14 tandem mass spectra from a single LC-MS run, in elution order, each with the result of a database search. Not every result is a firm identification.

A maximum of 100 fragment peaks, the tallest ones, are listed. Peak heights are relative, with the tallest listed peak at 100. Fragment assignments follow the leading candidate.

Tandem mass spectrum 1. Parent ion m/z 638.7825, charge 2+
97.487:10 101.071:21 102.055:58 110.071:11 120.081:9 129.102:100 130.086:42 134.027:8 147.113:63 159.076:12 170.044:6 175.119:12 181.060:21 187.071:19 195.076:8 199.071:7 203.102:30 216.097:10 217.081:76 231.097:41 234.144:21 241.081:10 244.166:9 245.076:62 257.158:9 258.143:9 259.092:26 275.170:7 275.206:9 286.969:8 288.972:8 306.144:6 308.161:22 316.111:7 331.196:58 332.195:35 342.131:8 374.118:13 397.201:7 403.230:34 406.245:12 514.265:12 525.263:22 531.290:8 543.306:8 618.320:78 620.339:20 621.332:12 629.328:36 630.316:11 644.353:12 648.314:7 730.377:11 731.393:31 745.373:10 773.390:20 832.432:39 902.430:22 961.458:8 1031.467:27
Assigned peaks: 129.10 -> y1-H2O+; 217.08 -> a2+; 147.11 -> y1+; 245.08 -> b2+; 102.06 -> E immonium; 130.09 -> y1-NH3+; 1031.47 -> y8+; 902.43 -> y7+; 773.39 -> y6+; 374.12 -> b3+; 406.25 -> y3+; 644.35 -> y5+; 110.07 -> H immonium; 275.21 -> y2+; 543.31 -> y4+; 397.20 -> int(HMK)
Sequences that fit:
1. DEEEETHMKK picked at isotope +1 (99%)
Bonds covered: 8 of 9 | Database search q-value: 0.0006

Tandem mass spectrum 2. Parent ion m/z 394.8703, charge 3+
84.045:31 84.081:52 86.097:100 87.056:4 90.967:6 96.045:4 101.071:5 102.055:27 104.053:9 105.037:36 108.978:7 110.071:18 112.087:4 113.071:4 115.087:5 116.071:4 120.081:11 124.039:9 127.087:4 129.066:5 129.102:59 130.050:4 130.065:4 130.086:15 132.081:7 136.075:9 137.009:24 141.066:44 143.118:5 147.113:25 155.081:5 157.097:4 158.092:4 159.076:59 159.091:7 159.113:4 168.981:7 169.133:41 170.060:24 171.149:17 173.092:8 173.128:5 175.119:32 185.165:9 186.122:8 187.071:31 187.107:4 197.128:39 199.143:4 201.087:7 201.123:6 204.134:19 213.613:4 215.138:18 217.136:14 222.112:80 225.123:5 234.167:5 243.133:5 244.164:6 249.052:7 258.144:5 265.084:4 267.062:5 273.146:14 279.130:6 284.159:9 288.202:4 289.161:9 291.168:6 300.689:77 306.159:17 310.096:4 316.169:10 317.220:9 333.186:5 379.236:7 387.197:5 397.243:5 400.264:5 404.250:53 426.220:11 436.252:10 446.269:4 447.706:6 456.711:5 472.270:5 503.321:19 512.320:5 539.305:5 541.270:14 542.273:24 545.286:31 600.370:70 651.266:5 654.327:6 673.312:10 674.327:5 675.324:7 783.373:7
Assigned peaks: 86.10 -> L/I immonium; 175.12 -> y1+; 84.05 -> E-H2O immonium; 102.06 -> E immonium; 110.07 -> H immonium; 171.15 -> a2+; 426.22 -> y4+; 289.16 -> y3+; 783.37 -> y7+; 447.71 -> y8-H2O++; 654.33 -> y6+; 456.71 -> y8++; 539.31 -> y5+; 213.61 -> y4++; 158.09 -> y1-NH3+; 199.14 -> b2+; 112.09 -> R-NH3 immonium
Sequences that fit:
1. VVAEEDLHGGR picked at isotope +1 (90%)
Bonds covered: 8 of 10 | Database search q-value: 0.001

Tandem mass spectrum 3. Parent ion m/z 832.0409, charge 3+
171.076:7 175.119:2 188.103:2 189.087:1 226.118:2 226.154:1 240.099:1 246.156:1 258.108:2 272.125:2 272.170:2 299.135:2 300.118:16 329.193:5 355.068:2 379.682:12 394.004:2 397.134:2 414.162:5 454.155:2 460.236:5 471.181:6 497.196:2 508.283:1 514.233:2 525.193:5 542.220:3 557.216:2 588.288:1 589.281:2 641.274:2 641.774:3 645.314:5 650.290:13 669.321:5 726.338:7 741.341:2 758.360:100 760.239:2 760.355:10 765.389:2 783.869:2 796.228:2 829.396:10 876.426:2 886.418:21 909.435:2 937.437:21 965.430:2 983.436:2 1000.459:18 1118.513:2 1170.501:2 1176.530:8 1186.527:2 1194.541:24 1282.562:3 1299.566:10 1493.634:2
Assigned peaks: 758.36 -> y7+; 886.42 -> y9+; 1000.46 -> y10+; 379.68 -> y7++; 829.40 -> y8+; 171.08 -> int(P(+15.99)G); 645.31 -> y6+; 329.19 -> y3+; 460.24 -> y4+; 175.12 -> y1+; 299.14 -> int(P(+15.99)GQ); 1186.53 -> y12+; 272.17 -> y2+; 226.12 -> int(GPA); 983.44 -> y10-NH3+; 741.34 -> y7-NH3+; 588.29 -> y5+; 226.15 -> int(PK)
Sequences that fit:
1. GDTGPAGPKGEPGSPGENGAP(+15.99)GQMGPR picked at isotope +3 (90%)
Bonds covered: 11 of 26

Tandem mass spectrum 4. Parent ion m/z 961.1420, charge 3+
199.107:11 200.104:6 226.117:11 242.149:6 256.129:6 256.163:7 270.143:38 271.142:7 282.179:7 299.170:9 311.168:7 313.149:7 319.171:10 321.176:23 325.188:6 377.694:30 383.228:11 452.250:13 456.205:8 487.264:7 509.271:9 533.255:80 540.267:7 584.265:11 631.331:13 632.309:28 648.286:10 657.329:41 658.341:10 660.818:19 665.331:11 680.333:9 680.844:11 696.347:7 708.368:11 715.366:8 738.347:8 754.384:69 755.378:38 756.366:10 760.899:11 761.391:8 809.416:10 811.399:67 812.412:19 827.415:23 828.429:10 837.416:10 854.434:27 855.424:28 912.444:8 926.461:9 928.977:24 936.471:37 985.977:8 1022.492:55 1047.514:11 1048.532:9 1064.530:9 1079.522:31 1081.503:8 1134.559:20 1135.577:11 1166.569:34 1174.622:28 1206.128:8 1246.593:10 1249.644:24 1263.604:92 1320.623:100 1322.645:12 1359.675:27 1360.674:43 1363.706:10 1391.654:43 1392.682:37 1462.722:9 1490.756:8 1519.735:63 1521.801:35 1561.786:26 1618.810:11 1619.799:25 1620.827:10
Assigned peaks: 1320.62 -> y15+; 1263.60 -> y14+; 754.38 -> y8+; 811.40 -> y9+; 1519.74 -> y18+; 1022.49 -> y11+; 1391.65 -> y16+; 657.33 -> y7+; 755.38 -> b8+; 1166.57 -> b13+; 1079.52 -> y12+; 377.69 -> y8++; 632.31 -> b14++; 854.43 -> b9+; 1561.79 -> b18+; 660.82 -> y15++; 452.25 -> int(PTGPV); 199.11 -> int(PT); 1618.81 -> b19+; 226.12 -> int(AGP); 1246.59 -> b29++; 319.17 -> y3+; 837.42 -> b9-NH3+; 1462.72 -> y17+; 1064.53 -> b25++; 509.27 -> int(PTGPVG); 299.17 -> b3+; 1490.76 -> b17+; 738.35 -> b8-NH3+; 985.98 -> y23++; 540.27 -> y12++; 487.26 -> y5+; 696.35 -> y16++; 256.16 -> int(GVV); 311.17 -> int(GPVG); 313.15 -> int(GPTG); 242.15 -> int(P(+15.99)K); 325.19 -> int(PVGA); 256.13 -> int(GPT); 200.10 -> int(GAA)
Sequences that fit:
1. GP(+15.99)KGENGVVGPTGPVGAAGPSGPNGPP(+15.99)GPAGSR (55%)
2. none of these (45%)

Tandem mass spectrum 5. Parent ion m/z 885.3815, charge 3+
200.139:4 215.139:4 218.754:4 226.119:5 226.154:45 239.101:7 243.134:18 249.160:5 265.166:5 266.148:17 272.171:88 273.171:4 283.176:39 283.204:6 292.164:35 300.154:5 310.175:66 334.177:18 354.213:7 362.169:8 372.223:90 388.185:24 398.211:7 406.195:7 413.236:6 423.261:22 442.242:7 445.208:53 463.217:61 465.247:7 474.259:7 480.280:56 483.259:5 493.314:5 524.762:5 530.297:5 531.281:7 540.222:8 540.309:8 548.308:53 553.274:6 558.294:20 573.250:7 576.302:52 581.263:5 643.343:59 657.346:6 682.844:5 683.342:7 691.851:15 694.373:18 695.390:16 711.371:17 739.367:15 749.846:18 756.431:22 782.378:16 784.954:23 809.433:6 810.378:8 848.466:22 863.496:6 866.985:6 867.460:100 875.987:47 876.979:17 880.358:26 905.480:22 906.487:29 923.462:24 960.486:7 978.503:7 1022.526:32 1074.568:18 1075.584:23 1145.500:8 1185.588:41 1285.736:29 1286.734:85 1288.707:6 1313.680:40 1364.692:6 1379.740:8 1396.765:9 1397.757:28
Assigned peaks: 272.17 -> y2+; 1185.59 -> b11+; 1313.68 -> b12+; 283.18 -> b3-H2O+; 1022.53 -> b10+; 880.36 -> y8-H3PO4+; 923.46 -> b9+; 782.38 -> a8+; 691.85 -> b13-H3PO4++; 810.38 -> b8+; 540.22 -> y4+; 442.24 -> y4-H3PO4+; 553.27 -> b5+; 657.35 -> b12++; 200.14 -> b2+
Sequences that fit:
1. AKTDHGAEIVYKS(+79.97)PVVS(+79.97)GDTS(+79.97)PR (75%)
2. AKTDHGAEIVYKS(+79.97)PVVS(+79.97)GDT(+79.97)SPR (5%)
3. none of these (20%)
Same sequence; the site is what is uncertain.

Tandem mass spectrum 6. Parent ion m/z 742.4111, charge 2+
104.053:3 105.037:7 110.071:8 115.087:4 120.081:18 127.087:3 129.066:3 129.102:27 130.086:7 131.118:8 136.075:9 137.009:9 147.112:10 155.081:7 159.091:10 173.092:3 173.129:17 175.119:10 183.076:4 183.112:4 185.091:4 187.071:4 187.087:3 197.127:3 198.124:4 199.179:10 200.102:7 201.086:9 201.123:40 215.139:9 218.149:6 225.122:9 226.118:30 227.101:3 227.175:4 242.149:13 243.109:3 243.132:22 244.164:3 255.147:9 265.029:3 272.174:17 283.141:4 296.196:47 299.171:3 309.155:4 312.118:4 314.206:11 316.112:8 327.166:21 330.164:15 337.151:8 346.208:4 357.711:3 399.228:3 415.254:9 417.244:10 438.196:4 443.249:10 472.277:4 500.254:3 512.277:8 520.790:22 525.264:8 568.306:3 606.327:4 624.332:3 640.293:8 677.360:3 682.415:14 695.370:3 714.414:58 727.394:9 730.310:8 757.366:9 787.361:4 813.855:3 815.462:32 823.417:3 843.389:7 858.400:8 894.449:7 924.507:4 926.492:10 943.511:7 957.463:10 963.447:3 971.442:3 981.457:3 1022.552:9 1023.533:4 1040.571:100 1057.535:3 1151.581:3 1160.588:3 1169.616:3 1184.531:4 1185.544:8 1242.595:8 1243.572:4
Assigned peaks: 1040.57 -> y10+; 714.41 -> y7+; 296.20 -> b3-H2O+; 201.12 -> b2+; 815.46 -> y8+; 226.12 -> int(PQ); 129.10 -> y1-H2O+; 520.79 -> y10++; 243.13 -> int(LE); 327.17 -> int(PQT); 173.13 -> a2+; 330.16 -> int(SLE); 314.21 -> b3+; 417.24 -> y4+; 147.11 -> y1+; 926.49 -> y9-NH3+; 443.25 -> b4+; 215.14 -> int(LE-CO); 415.25 -> a4+; 225.12 -> int(LE-H2O); 1022.55 -> y10-H2O+; 512.28 -> y10-NH3++; 130.09 -> y1-NH3+; 943.51 -> y9+; 200.10 -> int(AQ); 218.15 -> y2+; 198.12 -> int(PQ-CO); 309.16 -> int(PQT-H2O); 185.09 -> int(PS); 1023.53 -> y10-NH3+; 183.11 -> b2-H2O+; 346.21 -> y3+; 624.33 -> int(PQTPSL); 357.71 -> y7++; 568.31 -> int(PSLAQA); 399.23 -> y8-H2O++; 1169.62 -> y11+; 227.10 -> int(EP)
Sequences that fit:
1. LSLEPQTPSLAQAK picked at isotope +1 (99%)
Bonds covered: 10 of 13 | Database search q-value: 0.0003

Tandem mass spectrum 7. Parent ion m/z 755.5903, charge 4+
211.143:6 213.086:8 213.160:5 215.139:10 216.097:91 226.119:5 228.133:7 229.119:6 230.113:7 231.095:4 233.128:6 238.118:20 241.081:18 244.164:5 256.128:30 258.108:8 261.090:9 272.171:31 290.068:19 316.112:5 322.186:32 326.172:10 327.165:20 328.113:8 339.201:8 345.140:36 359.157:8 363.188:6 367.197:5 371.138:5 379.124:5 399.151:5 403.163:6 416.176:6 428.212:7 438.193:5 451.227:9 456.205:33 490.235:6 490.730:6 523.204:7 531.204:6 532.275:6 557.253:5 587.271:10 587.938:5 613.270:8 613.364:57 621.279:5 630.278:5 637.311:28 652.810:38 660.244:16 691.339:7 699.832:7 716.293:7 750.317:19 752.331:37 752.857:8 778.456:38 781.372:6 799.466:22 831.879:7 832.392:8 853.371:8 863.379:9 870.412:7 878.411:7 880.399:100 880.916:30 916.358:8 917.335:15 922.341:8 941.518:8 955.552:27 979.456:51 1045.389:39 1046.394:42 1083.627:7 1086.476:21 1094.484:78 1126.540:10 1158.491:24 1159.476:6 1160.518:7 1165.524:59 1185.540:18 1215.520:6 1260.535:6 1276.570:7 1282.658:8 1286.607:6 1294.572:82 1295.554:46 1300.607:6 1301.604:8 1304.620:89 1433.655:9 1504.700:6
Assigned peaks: 880.40 -> y16++; 1304.62 -> y11+; 1094.48 -> y9+; 979.46 -> y8+; 1046.39 -> b8+ 13C; 1045.39 -> b8+; 652.81 -> y11++; 456.21 -> int(PSAAE); 256.13 -> int(PSA); 1158.49 -> b9+; 238.12 -> int(PSA-H2O); 327.17 -> int(PSAA); 750.32 -> y6+; 660.24 -> b5+; 326.17 -> int(PLD); 587.27 -> y16+++; 261.09 -> b2+; 1433.66 -> y12+; 916.36 -> b7+; 359.16 -> int(SAAE); 752.86 -> y13++; 230.11 -> int(SAA); 831.88 -> y15++; 523.20 -> b8++; 878.41 -> y7+; 1286.61 -> y11-H2O+; 1504.70 -> y13+; 363.19 -> y3+; 490.24 -> y8++; 621.28 -> y5+; 630.28 -> b10++
Sequences that fit:
1. MEFHDQQELTPSAAEPLDTKEEESEK picked at isotope +1 (40%)
2. MEFHDQQ(+0.98)ELTPSAAEPLDTKEEESEK (15%)
3. MEFHDQ(+0.98)QELTPSAAEPLDTKEEESEK (10%)
4. none of these (35%)

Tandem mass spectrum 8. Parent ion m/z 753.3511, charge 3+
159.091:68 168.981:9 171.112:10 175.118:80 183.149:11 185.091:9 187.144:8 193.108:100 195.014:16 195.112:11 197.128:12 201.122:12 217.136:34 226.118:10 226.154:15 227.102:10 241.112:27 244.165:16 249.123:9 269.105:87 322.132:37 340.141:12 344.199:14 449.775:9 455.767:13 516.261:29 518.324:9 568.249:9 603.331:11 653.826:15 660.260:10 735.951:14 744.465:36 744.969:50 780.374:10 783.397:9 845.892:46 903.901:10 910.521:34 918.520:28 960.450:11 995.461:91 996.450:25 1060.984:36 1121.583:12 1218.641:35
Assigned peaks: 995.46 -> y17++; 269.11 -> b2+; 175.12 -> y1+; 845.89 -> y14++; 322.13 -> b3-H2O+; 1060.98 -> y18++; 516.26 -> y8++; 241.11 -> a2+; 344.20 -> y5++; 340.14 -> b3+; 780.37 -> y13++; 568.25 -> b5+
Sequences that fit:
1. HMALDMGNEIDTQN(+0.98)RQIDR (70%)
2. HMALDMGNEIDTQ(+0.98)NRQIDR (10%)
3. HMALDMGNEIDTQNRQ(+0.98)IDR (10%)
Same sequence; the site is what is uncertain.

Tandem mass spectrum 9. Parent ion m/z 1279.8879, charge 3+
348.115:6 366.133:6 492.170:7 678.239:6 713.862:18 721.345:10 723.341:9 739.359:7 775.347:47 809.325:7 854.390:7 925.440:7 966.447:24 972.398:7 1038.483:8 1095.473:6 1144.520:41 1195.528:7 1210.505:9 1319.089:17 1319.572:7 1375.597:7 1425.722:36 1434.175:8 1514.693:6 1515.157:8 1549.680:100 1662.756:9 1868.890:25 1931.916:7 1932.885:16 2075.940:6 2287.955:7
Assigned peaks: 1549.68 -> y14+; 775.35 -> y14++; 1144.52 -> y22++; 966.45 -> y18++; 1319.09 -> y25++; 723.34 -> y6+; 1662.76 -> y15+; 1210.51 -> y10+; 1038.48 -> y20++; 972.40 -> b9+; 809.33 -> b8+; 1931.92 -> y18+; 2287.96 -> b22+; 492.17 -> b5-H2O+; 1514.69 -> y28++; 2075.94 -> y20+; 1095.47 -> y9+; 678.24 -> b7-H2O+; 348.12 -> b3-H2O+; 366.13 -> b3+
Sequences that fit:
1. DSYSGDALYDLYADPDGSPATLPGGKDNEETSC(+57.02)LSR picked at isotope +1 (90%)
Bonds covered: 12 of 35 | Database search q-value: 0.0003

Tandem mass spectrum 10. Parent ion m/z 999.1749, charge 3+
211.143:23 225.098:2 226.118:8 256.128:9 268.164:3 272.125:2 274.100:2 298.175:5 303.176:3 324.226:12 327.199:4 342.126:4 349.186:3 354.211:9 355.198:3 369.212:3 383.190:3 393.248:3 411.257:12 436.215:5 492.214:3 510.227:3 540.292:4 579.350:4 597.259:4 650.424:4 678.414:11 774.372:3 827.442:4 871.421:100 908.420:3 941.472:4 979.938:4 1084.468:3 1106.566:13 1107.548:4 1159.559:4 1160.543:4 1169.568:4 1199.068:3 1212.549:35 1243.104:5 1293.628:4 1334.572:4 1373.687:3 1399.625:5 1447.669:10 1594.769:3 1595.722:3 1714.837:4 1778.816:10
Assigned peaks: 871.42 -> y9+; 1212.55 -> y12+; 211.14 -> b2+; 324.23 -> b3+; 411.26 -> b4+; 678.41 -> b7+; 1778.82 -> y18+; 256.13 -> int(SPA); 354.21 -> int(PQK); 226.12 -> int(PQ); 436.22 -> y9++; 298.18 -> int(LSP); 540.29 -> int(PQKW); 342.13 -> int(DPE); 650.42 -> a7+; 1159.56 -> y22++; 579.35 -> b6+; 303.18 -> y3+; 268.16 -> int(PAV); 383.19 -> int(PLGD); 774.37 -> y8+; 393.25 -> b4-H2O+; 369.21 -> int(LSPA); 355.20 -> int(SPAV)
Sequences that fit:
1. PLLSPAVPQKWPSPLGDPEDPPSTGEGAR (90%)
Bonds covered: 10 of 28 | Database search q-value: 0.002

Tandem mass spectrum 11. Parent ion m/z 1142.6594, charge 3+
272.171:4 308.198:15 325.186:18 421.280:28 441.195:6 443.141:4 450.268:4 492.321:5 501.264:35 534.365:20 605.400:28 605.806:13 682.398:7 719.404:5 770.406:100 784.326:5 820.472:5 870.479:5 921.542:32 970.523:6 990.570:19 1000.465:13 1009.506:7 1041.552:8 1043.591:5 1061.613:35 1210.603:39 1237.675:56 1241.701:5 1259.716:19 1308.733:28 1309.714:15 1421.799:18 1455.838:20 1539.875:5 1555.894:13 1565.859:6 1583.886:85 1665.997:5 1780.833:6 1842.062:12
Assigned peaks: 770.41 -> y7+; 1583.89 -> b16+; 1237.68 -> y12+; 501.26 -> y4+; 1061.61 -> b11+; 921.54 -> y18++; 605.40 -> int(PPIIIA); 421.28 -> int(PPII); 1308.73 -> y13+; 534.37 -> int(PPIII); 1455.84 -> b15+; 990.57 -> b10+; 1259.72 -> b13+; 325.19 -> int(PVQ); 1421.80 -> y14+; 308.20 -> int(PPI); 1555.89 -> a16+; 1842.06 -> y18+; 1041.55 -> y10+; 970.52 -> y9+; 1565.86 -> b16-H2O+; 1241.70 -> b13-H2O+; 719.40 -> b15-H2O++; 820.47 -> b8+; 1043.59 -> b11-H2O+
Sequences that fit:
1. EPVRAPAVAVAPTPVQPPIIIAPVATVPATPQEK picked at isotope +1 (90%)
Bonds covered: 13 of 33 | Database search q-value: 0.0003

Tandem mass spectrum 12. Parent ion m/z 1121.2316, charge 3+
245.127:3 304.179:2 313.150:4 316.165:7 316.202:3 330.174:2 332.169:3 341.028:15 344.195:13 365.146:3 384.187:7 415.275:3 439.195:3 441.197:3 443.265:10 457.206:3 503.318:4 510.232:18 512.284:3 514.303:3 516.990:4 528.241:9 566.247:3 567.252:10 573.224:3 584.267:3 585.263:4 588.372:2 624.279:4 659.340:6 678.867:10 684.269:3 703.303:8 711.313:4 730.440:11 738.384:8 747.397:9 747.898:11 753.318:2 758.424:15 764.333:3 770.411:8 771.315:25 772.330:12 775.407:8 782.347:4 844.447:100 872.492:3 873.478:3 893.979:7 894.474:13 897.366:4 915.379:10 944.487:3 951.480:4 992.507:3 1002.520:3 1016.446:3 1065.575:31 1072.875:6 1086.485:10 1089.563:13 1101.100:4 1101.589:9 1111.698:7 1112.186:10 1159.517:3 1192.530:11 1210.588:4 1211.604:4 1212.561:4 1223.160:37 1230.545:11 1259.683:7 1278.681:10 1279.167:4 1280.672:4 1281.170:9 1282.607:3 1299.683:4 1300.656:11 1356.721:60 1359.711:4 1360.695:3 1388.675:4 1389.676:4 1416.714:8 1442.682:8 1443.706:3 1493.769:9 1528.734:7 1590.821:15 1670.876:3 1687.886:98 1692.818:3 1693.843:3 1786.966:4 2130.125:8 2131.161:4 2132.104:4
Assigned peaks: 844.45 -> y19++; 1687.89 -> y19+; 1356.72 -> y16+; 1223.16 -> y26++; 1065.58 -> y23++; 510.23 -> b7-H2O+; 1590.82 -> y18+; 344.20 -> int(PVF); 894.47 -> y20++ 13C; 1089.56 -> y13+; 747.90 -> y17++ 13C; 1230.55 -> b15+; 567.25 -> b8-H2O+; 678.87 -> y16++; 443.27 -> int(PVFV); 915.38 -> b12+; 1493.77 -> y17+; 528.24 -> b7+; 747.40 -> y17++; 1281.17 -> y27++ 13C; 738.38 -> y17-H2O++; 1416.71 -> y31++; 775.41 -> y9+; 2130.13 -> y23+; 384.19 -> int(PTGGA); 316.17 -> y3-NH3+; 893.98 -> y20++; 1259.68 -> y15+; 1280.67 -> y27++; 1101.10 -> y24++; 313.15 -> int(PTGG); 1786.97 -> y20+; 585.26 -> b8+; 624.28 -> b9-H2O+; 897.37 -> b12-H2O+; 711.31 -> b10-H2O+; 782.35 -> b11-H2O+; 1359.71 -> y29++; 1670.88 -> y19-NH3+; 512.28 -> int(PFAPV); 1443.71 -> y32-NH3++; 332.17 -> int(PPH); 439.20 -> b6-H2O+; 1159.52 -> b14+; 457.21 -> b6+; 245.13 -> y2-NH3+; 1002.52 -> y12+
Sequences that fit:
1. GSPTGGAGGSADPFAPVFVPPHPGISGGLGGALSGASR picked at isotope +2 (90%)
Bonds covered: 17 of 37 | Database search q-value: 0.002

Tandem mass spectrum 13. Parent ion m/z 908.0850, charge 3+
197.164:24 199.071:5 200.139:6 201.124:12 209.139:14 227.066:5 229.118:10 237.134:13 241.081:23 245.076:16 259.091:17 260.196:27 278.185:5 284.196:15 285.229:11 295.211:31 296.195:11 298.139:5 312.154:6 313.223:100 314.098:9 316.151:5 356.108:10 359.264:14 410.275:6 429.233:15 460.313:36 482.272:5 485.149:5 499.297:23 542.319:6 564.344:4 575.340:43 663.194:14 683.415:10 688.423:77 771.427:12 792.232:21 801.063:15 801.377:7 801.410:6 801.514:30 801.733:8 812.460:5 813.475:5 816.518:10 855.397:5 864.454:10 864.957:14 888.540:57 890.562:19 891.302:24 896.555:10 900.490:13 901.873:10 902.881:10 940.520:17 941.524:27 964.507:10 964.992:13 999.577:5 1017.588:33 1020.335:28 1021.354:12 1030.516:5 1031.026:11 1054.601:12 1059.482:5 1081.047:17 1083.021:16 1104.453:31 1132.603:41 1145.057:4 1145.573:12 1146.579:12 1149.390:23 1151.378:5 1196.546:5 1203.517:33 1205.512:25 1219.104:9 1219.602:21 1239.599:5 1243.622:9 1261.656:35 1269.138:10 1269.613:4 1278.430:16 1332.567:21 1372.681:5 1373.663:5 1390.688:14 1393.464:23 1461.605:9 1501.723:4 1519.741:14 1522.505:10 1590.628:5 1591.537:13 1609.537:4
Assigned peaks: 313.22 -> b3+; 688.42 -> y6+; 575.34 -> y5+; 460.31 -> y4+; 295.21 -> b3-H2O+; 801.51 -> y7+; 260.20 -> y2+; 429.23 -> int(LDTV); 359.26 -> y3+; 285.23 -> a3+; 296.20 -> b3-NH3+; 200.14 -> b2+; 410.28 -> b4+; 999.58 -> y9-H3PO4+; 316.15 -> int(DTV); 298.14 -> int(DTV-H2O); 1372.68 -> y12-H3PO4+; 564.34 -> b6+; 1501.72 -> y13-H3PO4+
Sequences that fit:
1. KAIPPGC(+57.02)GDEPEEEDES(+79.97)ILDTVIK picked at isotope +1 (90%)
Bonds covered: 10 of 23 | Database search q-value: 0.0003

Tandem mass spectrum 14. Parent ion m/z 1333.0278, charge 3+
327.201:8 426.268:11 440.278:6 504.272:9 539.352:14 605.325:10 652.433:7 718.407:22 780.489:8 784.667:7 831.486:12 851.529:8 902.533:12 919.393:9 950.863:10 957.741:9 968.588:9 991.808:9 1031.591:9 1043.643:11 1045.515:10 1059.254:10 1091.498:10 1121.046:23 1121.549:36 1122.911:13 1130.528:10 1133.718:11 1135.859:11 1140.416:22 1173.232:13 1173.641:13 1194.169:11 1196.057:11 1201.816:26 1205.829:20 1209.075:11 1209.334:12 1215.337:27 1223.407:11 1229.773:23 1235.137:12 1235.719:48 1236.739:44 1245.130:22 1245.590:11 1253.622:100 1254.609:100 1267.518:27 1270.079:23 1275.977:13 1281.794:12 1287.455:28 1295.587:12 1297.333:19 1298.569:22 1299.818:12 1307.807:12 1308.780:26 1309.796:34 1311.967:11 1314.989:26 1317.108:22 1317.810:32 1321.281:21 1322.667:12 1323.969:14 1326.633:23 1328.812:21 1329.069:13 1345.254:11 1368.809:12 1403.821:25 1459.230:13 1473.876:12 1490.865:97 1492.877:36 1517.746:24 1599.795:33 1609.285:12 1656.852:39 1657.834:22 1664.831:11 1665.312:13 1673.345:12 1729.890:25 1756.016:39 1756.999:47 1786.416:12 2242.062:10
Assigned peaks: 1490.87 -> b15+; 1235.72 -> b12+; 1756.02 -> b18+; 1656.85 -> y16+; 1121.55 -> y22++; 1599.80 -> y15+; 1729.89 -> y34++; 1403.82 -> b14+; 1245.13 -> y25-H2O++; 718.41 -> y6+; 539.35 -> b6+; 1173.64 -> y11+; 831.49 -> y7+; 1609.29 -> y32++; 1786.42 -> y35++; 902.53 -> y8+; 1673.35 -> y33++; 1664.83 -> y33-NH3++; 1245.59 -> y25-NH3++; 426.27 -> b5+; 605.33 -> y5+; 2242.06 -> y22+; 1031.59 -> y9+; 504.27 -> y4+; 851.53 -> b9+; 780.49 -> b8+; 327.20 -> b4+; 652.43 -> b7+
Sequences that fit:
1. ALAAVLLQALDRPASPPAPSGSQ(+0.98)QGPAEEAAEALLTETVR (40%)
2. ALAAVLLQALDRPASPPAPSGSQQ(+0.98)GPAEEAAEALLTETVR (35%)
3. none of these (25%)
Same sequence; the site is what is uncertain.

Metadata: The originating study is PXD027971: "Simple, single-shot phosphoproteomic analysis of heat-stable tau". Organisms in this study: Macaca mulatta and Rattus norvegicus. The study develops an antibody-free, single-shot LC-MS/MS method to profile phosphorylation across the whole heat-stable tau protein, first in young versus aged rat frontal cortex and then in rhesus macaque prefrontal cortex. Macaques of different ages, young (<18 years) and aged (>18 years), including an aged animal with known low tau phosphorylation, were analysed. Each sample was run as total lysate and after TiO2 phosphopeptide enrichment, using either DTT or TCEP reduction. Recorded for this sample: material: dorsolateral prefrontal cortex; time: 25.3 years of age; age group: aged; extract: heat-stable fraction, total lysate (unenriched). The protease used was trypsin. Analysis was carried out on Q Exactive.